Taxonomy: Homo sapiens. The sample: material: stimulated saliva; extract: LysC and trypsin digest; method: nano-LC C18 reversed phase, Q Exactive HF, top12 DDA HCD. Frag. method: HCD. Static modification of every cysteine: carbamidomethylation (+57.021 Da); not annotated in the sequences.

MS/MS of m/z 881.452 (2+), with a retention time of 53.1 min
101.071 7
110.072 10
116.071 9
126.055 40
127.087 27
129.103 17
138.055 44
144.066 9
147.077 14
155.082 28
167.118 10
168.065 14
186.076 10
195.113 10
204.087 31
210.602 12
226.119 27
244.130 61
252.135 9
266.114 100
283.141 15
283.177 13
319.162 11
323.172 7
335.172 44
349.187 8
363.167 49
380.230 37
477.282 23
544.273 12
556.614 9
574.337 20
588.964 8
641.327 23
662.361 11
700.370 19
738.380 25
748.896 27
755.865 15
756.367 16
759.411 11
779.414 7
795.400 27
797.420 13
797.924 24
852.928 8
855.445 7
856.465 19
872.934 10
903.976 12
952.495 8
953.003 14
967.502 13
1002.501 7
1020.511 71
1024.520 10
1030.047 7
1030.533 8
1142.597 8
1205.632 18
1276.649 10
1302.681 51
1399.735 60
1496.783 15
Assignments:
- Q immonium, 101.071
- internal-GP-CO, 127.087
- y1-H2O, 129.103
- internal-GP, 155.082
- internal-PP-CO, 167.118
- internal-PP, 195.113
- internal-PQ, 226.119
- y2-H2O, 244.130
- internal-GPP, 252.135
- b3, 266.114
- internal-PQG, 283.141
- internal-PGK, 283.177
- y3, 319.162
- internal-PPQ, 323.172
- a4, 335.172
- internal-GPPP, 349.187
- b4, 363.167
- internal-PPGK, 380.230
- internal-PPPGK, 477.282
- y5, 544.273
- internal-PPPPGK, 574.337
- y6, 641.327
- y14++, 700.370
- y7, 738.380
- y15++, 748.896
- y8, 795.400
- y16++, 797.420
- y16++ M+1, 797.924
- prec-NH3++, 872.934
- b10, 967.502
- y10-H2O, 1002.501
- y10, 1020.511
- b11, 1024.520
- y12, 1205.632
- y13, 1302.681
- y14, 1399.735
- y15, 1496.783
Putative peptide: [-17.0265]-QGPPPPGKPQGPPPQGDK
Confidence in the match: 0.99
Modified residues: cyclisation to pyroglutamate on the N-terminus
Molecular formula: C79H120N22O24
Calculated monoisotopic mass: 1760.8846 Da
Share of listed intensity explained: 72%
Cleavages seen: 11 of 17